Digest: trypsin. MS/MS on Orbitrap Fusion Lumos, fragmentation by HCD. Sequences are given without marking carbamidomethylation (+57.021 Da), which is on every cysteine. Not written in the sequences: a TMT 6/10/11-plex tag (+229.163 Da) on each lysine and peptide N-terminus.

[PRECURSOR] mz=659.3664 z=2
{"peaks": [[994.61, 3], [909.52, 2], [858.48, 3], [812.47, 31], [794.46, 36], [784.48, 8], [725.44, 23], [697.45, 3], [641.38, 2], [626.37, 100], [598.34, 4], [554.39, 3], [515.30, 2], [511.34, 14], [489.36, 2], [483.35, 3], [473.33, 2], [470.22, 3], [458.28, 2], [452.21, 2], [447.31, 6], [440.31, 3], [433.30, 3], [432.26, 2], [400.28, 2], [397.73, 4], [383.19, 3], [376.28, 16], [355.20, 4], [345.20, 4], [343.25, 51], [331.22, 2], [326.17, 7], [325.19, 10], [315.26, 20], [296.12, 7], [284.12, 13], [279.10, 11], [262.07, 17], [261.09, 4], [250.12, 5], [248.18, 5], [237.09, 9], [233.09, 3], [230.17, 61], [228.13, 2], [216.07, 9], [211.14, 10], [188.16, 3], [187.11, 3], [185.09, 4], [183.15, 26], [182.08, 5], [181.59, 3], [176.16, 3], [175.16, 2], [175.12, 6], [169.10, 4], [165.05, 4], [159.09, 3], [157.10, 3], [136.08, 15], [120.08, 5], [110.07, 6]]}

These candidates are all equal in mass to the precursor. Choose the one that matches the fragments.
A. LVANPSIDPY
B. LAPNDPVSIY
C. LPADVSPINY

Choice C, LPADVSPINY. In terms of matched b and y ions, the counts are 2 for A, 3 for B and 9 for C.

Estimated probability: 99%
Matched peaks: {"imm(Y)": 136.08, "int SP-CO": 157.10, "int PA": 169.10, "y1": 182.08, "int PI-CO": 183.15, "int SP": 185.09, "int VS": 187.11, "int PI": 211.14, "int IN": 228.13, "intact tag": 230.17, "y2-NH3": 279.10, "int PAD": 284.12, "y2": 296.12, "a1": 315.26, "int PIN": 325.19, "b1": 343.25, "int PADV": 383.19, "b2": 440.31, "int PADVS": 470.22, "a3": 483.35, "b3": 511.34, "b4": 626.37, "a5": 697.45, "b5": 725.44, "a6": 784.48, "b6-H2O": 794.46, "b6": 812.47, "b7": 909.52}